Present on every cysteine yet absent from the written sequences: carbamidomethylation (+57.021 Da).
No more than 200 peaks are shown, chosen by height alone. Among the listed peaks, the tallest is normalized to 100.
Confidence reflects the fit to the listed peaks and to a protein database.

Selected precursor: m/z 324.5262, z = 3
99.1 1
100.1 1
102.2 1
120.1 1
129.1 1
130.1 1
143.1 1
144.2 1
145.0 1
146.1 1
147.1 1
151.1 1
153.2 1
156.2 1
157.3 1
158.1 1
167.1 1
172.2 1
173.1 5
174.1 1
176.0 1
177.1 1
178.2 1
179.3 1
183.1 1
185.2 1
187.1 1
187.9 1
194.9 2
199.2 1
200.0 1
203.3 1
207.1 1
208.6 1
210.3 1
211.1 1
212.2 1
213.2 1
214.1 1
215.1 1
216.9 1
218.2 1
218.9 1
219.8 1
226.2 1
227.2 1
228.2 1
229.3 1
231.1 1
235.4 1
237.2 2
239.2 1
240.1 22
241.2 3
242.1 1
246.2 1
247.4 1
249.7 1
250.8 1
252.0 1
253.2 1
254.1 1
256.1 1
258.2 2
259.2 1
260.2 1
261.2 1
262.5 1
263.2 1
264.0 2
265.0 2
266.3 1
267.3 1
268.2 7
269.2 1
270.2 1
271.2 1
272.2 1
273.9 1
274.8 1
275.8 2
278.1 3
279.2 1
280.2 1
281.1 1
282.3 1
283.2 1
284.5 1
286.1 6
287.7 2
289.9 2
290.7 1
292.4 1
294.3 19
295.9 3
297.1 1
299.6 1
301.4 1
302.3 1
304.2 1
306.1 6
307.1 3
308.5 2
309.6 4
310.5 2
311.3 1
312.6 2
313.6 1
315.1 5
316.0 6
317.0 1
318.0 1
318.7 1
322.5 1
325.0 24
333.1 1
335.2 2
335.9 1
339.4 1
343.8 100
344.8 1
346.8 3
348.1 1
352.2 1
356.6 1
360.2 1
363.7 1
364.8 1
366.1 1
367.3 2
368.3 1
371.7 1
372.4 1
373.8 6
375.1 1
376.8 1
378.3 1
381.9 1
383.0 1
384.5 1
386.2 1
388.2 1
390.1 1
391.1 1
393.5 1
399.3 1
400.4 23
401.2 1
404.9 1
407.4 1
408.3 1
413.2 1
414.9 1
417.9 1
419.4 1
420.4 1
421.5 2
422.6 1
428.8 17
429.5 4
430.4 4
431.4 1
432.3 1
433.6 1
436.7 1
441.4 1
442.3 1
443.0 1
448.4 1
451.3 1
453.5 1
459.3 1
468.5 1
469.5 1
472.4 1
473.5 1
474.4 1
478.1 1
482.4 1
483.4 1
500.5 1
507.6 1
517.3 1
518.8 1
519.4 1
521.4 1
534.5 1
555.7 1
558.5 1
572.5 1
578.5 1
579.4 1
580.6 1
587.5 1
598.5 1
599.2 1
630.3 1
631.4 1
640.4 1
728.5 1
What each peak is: 237.2 y4++, 294.3 y5++, 343.8 y6++, 286.1 b2, 268.2 b2-H2O, 367.3 b3-H2O, 368.3 b3-H2O isotope
Candidates:
- ERVNVNLK	0.95
Calculated mass: 970.5560 Da
Share of listed intensity explained: 35%
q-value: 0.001
Precursor neutral mass: 970.557 Da

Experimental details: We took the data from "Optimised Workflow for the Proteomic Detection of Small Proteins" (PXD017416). The analysed material came from Bacillus subtilis subsp. subtilis str. 168. The sample: strain: 168 trp+; material: cells; extract: Lys-C digest; method: LTQ Orbitrap Elite, CID. Fragmented using CID. Fragment m/z values are accurate only to about 0.5.